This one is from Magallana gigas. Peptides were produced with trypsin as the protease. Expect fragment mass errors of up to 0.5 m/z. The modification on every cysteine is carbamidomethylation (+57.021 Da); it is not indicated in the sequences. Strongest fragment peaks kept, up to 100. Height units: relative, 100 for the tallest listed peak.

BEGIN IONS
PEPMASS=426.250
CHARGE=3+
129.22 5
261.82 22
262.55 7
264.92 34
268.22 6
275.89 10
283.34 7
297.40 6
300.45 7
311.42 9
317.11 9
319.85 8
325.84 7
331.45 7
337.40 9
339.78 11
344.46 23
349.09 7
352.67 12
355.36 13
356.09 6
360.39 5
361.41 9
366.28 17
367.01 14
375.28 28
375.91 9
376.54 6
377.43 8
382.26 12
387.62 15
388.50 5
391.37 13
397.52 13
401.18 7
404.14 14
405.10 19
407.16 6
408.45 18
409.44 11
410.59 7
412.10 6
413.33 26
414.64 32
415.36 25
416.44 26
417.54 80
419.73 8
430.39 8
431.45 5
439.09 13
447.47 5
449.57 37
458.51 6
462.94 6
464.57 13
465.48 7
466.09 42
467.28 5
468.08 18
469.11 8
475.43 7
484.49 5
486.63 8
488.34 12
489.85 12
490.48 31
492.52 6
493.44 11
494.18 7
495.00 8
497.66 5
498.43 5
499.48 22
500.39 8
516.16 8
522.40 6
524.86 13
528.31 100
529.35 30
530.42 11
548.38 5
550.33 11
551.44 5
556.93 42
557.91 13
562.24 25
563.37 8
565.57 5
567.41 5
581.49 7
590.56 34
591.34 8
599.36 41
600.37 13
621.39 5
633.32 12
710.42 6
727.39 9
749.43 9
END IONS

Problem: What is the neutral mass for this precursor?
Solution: 1275.728 Da, from (m/z − 1.00728) × 3.

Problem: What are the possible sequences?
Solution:
1. PGKPAVQAPAAAAK (99%)

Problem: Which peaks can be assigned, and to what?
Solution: 264.92 = y6^2+ | 275.89 = b6^2+ | 339.78 = b7^2+ | 375.28 = b8^2+ or y12^3+ | 449.57 = y10^2+ | 528.31 = y6 | 529.35 = y6 13C | 550.33 = b6 | 551.44 = b6 13C | 556.93 = b13-H2O^2+ | 590.56 = y13^2+ | 599.36 = y7 | 600.37 = y7 13C | 727.39 = y8 | 749.43 = b8

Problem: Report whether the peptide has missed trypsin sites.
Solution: It has none.

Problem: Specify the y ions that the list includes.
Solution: y6, y7, y8, y10 and y13.